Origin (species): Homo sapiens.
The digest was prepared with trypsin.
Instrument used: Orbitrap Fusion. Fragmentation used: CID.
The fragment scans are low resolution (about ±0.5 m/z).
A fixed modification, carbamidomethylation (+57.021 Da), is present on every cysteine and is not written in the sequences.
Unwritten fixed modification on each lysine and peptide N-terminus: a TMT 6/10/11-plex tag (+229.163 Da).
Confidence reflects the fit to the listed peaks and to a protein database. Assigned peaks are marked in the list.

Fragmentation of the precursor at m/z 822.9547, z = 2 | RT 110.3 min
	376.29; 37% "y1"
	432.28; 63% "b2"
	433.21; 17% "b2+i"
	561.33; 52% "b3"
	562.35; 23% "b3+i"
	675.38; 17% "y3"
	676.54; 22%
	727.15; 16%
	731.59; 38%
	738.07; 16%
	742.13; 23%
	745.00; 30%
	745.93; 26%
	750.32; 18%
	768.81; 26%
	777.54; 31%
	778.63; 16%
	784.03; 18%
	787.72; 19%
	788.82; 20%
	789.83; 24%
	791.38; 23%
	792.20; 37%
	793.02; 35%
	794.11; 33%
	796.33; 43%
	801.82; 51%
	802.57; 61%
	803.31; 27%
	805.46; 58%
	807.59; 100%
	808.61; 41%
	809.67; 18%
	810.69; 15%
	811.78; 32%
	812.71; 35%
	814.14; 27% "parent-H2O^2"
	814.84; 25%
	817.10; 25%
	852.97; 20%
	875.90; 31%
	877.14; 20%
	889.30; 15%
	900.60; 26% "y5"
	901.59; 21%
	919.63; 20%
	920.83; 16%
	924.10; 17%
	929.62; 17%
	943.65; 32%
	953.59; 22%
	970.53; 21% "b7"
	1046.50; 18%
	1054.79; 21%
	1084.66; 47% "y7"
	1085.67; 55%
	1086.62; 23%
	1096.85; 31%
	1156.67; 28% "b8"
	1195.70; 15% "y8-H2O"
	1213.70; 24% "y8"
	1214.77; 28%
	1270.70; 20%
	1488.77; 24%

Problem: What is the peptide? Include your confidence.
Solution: SDEPSPQWLK (confidence 99%)

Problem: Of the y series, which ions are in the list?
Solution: y1, y3, y5, y7 and y8.

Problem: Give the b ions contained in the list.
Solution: b2, b3, b7 and b8.

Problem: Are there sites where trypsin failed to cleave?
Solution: None present.